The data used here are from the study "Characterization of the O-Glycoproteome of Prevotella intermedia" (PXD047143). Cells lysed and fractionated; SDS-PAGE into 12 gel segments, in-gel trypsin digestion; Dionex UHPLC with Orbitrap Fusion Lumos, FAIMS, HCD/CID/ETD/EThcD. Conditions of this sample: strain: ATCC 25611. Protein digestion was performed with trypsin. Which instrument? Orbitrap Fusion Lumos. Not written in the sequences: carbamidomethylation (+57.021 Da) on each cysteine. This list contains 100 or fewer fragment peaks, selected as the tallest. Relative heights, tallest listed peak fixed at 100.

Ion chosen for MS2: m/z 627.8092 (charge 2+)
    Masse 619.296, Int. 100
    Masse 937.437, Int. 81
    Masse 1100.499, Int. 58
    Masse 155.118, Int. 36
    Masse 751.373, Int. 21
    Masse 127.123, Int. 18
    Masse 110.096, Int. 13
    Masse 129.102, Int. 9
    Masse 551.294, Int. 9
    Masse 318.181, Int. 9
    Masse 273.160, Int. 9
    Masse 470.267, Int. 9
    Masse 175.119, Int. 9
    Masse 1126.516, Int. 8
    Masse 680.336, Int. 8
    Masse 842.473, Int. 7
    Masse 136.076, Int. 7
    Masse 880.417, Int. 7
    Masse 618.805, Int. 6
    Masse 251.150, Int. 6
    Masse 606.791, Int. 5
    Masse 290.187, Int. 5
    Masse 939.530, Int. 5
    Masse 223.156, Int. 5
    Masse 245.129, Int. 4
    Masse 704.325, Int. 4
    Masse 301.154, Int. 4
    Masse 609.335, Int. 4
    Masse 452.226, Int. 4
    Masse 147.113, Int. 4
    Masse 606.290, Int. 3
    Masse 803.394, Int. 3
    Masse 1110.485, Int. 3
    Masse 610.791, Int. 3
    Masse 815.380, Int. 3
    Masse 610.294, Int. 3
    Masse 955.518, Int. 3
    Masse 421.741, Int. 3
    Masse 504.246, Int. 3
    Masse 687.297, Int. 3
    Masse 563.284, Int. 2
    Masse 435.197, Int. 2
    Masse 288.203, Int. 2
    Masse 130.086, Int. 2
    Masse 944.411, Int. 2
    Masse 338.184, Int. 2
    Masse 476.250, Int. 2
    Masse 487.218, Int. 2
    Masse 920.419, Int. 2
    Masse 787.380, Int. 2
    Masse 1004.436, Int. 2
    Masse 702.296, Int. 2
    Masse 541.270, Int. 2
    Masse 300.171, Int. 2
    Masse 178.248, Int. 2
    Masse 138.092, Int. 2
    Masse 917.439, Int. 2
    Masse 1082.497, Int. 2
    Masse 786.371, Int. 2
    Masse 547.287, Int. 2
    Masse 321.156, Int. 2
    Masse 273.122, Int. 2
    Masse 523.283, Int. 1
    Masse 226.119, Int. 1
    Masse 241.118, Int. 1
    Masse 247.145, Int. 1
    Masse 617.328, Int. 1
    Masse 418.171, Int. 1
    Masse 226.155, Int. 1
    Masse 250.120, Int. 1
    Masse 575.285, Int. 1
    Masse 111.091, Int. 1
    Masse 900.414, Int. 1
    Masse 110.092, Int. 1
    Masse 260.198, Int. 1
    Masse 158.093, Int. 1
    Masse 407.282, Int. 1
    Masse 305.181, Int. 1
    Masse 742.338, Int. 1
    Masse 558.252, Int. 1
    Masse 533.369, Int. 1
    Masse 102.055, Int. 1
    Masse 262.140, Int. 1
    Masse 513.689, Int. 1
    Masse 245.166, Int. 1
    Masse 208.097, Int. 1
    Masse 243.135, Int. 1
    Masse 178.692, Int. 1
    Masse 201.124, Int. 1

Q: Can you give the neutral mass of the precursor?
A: Neutral mass = 2 × (m/z − 1.00728) = 1253.604 Da.

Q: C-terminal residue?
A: Arginine (R)

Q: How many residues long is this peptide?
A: Number of residues: 10.

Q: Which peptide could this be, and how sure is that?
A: [Delta:H(2)C(2)]-KYGEAEVNYR
Est. probability: 90%

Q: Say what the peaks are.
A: {"102.06": "imm. E", "127.12": "a1", "136.08": "imm. Y", "155.12": "b1", "158.09": "y1-17", "175.12": "y1", "290.19": "a2", "300.17": "b2-18", "301.15": "b2-17", "318.18": "b2", "321.16": "y2-17", "338.18": "y2", "435.20": "y3-17", "452.23": "y3", "476.25": "a4", "487.22": "b4-17", "504.25": "b4", "547.29": "a5", "551.29": "y4", "558.25": "b5-17", "575.29": "b5", "618.81": "parent-18(2+)", "619.30": "parent-17(2+)", "680.34": "y5", "687.30": "b6-17", "704.33": "b6", "751.37": "y6", "786.37": "b7-17", "803.39": "b7", "880.42": "y7", "900.41": "b8-17", "917.44": "b8", "920.42": "y8-17", "937.44": "y8", "1082.50": "y9-18", "1100.50": "y9"}

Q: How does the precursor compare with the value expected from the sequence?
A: Calculated m/z: 627.8093; error: -0.2 ppm.

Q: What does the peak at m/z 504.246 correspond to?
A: mz=504.246; ion=b4; description=the first 4 residues (KYGE), charge 1+

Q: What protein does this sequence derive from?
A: Aerotolerance regulator BatC (CUC04_10395, A0A2G9IDU3), residues 38 to 47 (not unique: other genes encoding it, 9).

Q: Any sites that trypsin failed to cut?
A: The chain stayed uncut after K1, which makes 1.